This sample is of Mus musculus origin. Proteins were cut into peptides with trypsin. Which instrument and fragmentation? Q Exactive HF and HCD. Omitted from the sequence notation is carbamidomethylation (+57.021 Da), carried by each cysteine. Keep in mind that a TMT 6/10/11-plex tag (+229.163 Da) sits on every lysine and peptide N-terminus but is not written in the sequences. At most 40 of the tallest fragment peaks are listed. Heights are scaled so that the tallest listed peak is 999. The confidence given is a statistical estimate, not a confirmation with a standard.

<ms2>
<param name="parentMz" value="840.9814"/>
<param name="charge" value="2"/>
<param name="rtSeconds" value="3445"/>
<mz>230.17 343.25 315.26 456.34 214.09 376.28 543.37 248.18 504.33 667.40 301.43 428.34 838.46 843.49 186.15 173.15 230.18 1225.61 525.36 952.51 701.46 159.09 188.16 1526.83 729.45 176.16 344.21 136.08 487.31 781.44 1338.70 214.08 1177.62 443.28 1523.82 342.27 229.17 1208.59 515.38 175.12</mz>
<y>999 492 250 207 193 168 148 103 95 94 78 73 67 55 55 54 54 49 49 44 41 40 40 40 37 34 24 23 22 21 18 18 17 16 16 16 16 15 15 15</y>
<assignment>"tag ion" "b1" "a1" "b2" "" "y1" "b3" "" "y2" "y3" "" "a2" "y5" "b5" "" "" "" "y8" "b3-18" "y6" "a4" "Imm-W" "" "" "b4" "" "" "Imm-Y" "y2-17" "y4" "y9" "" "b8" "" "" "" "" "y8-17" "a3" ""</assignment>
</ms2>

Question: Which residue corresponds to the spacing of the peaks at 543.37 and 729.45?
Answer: Observed 186.08, residue mass 186.08, matched to tryptophan (W).

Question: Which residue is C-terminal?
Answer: Lysine, written K.

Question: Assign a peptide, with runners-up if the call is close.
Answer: LISWNGNYQK
Assignment confidence: 99%
Other possibilities: -

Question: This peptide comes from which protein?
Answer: Echinoderm microtubule-associated protein-like 1 (Eml1, Q05BC3), residues 483 to 492.

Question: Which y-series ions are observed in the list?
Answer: y1, y2, y3, y4, y5, y6, y8 and y9.

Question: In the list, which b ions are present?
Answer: b1, b2, b3, b4, b5 and b8.

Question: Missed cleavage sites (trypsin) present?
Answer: None.